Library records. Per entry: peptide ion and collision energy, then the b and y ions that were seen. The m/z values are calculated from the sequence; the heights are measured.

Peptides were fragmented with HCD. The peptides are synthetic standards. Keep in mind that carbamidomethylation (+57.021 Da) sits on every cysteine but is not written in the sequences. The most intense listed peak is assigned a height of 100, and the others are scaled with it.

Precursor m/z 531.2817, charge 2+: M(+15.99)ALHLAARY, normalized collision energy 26
182.081 77 y1
219.080 30 b2
332.164 40 b3
338.182 7 y2
365.703 38 y6²⁺
409.219 14 y3
422.245 32 y7²⁺
440.745 32 b8²⁺
457.764 5 y8²⁺
469.223 28 b4
480.257 48 y4
582.307 17 b5
593.341 62 y5
653.344 9 b6
730.399 100 y6
843.484 23 y7
914.521 6 y8

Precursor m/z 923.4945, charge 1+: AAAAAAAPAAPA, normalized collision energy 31
143.081 2 b2
187.108 33 y2
214.119 11 b3
258.145 15 y3
285.156 29 b4
356.193 54 b5
426.235 40 y5
427.230 100 b6
497.272 8 y6
498.267 38 b7
595.320 20 b8
666.357 27 b9
737.394 8 b10

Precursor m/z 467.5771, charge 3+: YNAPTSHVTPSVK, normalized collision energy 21
147.113 2 y1
278.114 30 b2
349.151 9 b3
384.224 1 y7²⁺
386.175 1 b7²⁺
430.266 4 y4
478.264 6 y9²⁺
526.790 61 y10²⁺
531.314 4 y5
562.309 100 y11²⁺
619.330 42 y12²⁺
630.382 3 y6

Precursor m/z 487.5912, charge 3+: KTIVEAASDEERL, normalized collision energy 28
132.102 50 y1
230.150 2 b2
286.176 9 b5²⁺
288.203 8 y2
321.695 18 b6²⁺
331.161 7 y5²⁺
343.234 6 b3
357.213 6 b7²⁺
374.677 18 y6²⁺
400.729 3 b8²⁺
410.196 6 y7²⁺
417.246 33 y3
442.302 20 b4
546.288 53 y4
571.345 49 b5
642.382 86 b6
661.315 66 y5
713.419 37 b7
748.347 100 y6
800.451 5 b8
819.384 16 y7
890.421 5 y8
915.478 5 b9

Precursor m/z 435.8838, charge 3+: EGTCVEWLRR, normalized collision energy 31
166.114 2 y2²⁺
175.119 26 y1
187.071 3 b2
222.656 2 y3²⁺
315.695 28 y4²⁺
331.220 3 y2
380.217 76 y5²⁺
429.751 100 y6²⁺
444.304 2 y3
509.766 91 y7²⁺
560.290 25 y8²⁺
588.801 17 y9²⁺
630.383 3 y4
759.426 2 y5

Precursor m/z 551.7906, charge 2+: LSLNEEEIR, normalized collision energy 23
175.119 12 y1
201.123 52 b2
288.203 14 y2
314.207 5 b3
395.190 5 y6²⁺
417.246 17 y3
428.250 13 b4
451.733 81 y7²⁺
495.249 25 y8²⁺
546.288 49 y4
557.293 9 b5
675.331 47 y5
686.336 2 b6
789.374 100 y6
815.378 3 b7
902.458 67 y7
928.462 2 b8
989.490 47 y8

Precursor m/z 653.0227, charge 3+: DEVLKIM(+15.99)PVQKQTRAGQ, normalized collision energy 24
245.077 100 b2
344.145 75 b3
556.812 25 y10²⁺
630.330 25 y11²⁺
660.342 25 y6
686.872 75 y12²⁺
750.919 75 y13²⁺
807.461 75 y14²⁺

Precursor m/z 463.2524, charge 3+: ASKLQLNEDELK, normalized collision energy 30
147.113 59 y1
159.076 24 b2
260.197 63 y2
287.171 6 b3
389.239 19 y3
400.255 14 b4
504.266 49 y4
528.314 69 b5
615.340 34 y10²⁺
633.309 88 y5
641.398 13 b6
658.856 89 y11²⁺
747.352 100 y6
860.436 39 y7
988.495 21 y8
1101.579 34 y9

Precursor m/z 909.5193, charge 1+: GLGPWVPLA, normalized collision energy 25
300.192 10 y3
399.260 3 y4
511.266 8 b5
610.335 100 b6
682.392 3 y6
707.388 2 b7
739.414 3 y7
820.472 5 b8

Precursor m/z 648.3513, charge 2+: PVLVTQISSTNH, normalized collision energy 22
156.077 10 y1
197.128 77 b2
310.213 61 b3
409.281 62 b4
458.199 30 y4
510.329 17 b5
545.231 44 y5
550.291 13 y10²⁺
638.387 25 b6
658.315 33 y6
751.471 35 b7
786.374 24 y7
887.422 100 y8
986.490 47 y9
1099.574 74 y10

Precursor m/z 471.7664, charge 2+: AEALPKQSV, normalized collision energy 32
118.086 7 y1
201.087 83 b2
205.118 6 y2
272.124 66 b3
279.666 5 y5²⁺
333.177 12 y3
336.208 5 y6²⁺
385.208 2 b4
461.272 10 y4
558.325 100 y5
671.409 11 y6
738.414 3 b7
742.446 11 y7
825.446 2 b8

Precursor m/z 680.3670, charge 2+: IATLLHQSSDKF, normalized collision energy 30
166.086 46 y1
185.128 87 b2
286.176 72 b3
294.181 49 y2
399.260 41 b4
409.208 12 y3
424.698 6 y7²⁺
481.241 11 y8²⁺
512.344 13 b5
537.783 14 y9²⁺
583.272 34 y5
588.306 100 y10²⁺
597.828 25 b11²⁺
623.825 67 y11²⁺
649.403 27 b6
711.331 34 y6
777.462 23 b7
848.390 95 y7
864.494 14 b8
951.526 8 b9
961.474 62 y8
1066.553 60 b10
1074.558 27 y9
1175.605 41 y10
1194.648 6 b11
1246.643 11 y11

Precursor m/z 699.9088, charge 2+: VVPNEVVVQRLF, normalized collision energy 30
166.086 4 y1
199.144 11 b2
279.170 2 y2
435.271 9 y3
539.282 14 b5
563.330 17 y4
600.840 100 y10²⁺
638.351 6 b6
650.375 3 y11²⁺
662.398 35 y5
761.467 50 y6
860.535 23 y7
989.578 18 y8
1103.621 13 y9
1200.674 28 y10